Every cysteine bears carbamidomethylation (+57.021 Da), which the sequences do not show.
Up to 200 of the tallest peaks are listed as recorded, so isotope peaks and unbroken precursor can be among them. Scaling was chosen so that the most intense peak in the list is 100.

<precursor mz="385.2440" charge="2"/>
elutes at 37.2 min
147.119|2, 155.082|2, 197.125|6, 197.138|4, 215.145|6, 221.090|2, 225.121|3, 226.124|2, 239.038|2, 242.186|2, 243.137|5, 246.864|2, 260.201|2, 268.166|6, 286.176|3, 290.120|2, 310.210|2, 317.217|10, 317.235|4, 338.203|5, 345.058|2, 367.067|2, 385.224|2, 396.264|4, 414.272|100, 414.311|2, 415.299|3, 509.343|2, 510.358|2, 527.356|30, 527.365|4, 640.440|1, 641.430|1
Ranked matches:
#1 ELLPGLK: 0.99
PTMs: none; Formula: C36H64N8O10; Monoisotopic mass: 768.4745 Da; Explained intensity: 76%; Bonds covered: 5 of 6; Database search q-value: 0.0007; Neutral mass: 768.473 Da; Order not fixed by the main ion series: L6-K7
Peak annotations: 155.082 int. PG; 225.121 b2-H2O; 242.186 y2-H2O; 243.137 b2; 260.201 y2; 268.166 int. LPG; 317.217 y3; 338.203 b3-H2O; 396.264 y4-H2O; 414.272 y4; 527.356 y5; 640.440 y6

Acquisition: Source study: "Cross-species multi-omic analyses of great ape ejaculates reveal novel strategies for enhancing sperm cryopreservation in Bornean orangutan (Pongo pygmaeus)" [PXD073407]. The study covers Pan troglodytes and Pongo pygmaeus. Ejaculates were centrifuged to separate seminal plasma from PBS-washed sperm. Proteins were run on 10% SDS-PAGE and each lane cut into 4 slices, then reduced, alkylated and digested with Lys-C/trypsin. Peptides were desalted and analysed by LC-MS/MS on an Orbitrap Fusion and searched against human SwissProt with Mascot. Recorded for this sample: material: seminal plasma. For digestion, trypsin was used. Instrument: Orbitrap Fusion.